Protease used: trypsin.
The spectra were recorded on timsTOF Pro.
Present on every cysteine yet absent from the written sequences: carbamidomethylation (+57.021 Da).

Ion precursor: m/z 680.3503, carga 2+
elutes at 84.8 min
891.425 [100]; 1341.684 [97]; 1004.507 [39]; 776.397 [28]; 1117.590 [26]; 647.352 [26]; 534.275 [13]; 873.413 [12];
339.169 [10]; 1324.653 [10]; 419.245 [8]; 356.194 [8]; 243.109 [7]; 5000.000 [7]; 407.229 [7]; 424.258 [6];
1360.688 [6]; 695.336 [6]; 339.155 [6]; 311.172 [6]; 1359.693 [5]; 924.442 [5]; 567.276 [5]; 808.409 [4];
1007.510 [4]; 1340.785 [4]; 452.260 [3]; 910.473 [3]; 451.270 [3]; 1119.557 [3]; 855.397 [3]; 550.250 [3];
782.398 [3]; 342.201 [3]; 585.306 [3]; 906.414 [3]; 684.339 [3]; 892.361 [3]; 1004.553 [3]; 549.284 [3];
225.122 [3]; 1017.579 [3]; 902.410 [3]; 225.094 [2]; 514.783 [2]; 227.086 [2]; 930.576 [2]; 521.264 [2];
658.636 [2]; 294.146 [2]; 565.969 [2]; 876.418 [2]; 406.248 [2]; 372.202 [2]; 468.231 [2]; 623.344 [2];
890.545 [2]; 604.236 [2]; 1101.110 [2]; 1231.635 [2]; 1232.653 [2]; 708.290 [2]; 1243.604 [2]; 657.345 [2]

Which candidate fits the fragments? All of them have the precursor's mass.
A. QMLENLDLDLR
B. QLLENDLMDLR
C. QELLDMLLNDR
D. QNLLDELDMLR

Pick D, QNLLDELDMLR.

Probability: 99%
Peak identities:
ion	m/z
b2	243.109
b3-17	339.169
internal-LLD	342.201
b3	356.194
y3	419.245
b4-18	451.270
y4	534.275
b5-17	567.276
y5	647.352
b6-18	695.336
y6	776.397
y7-18	873.413
y7	891.425
b8-17	924.442
y8	1004.507
y9	1117.590
y10	1231.635
p	1359.693
p M+1	1360.688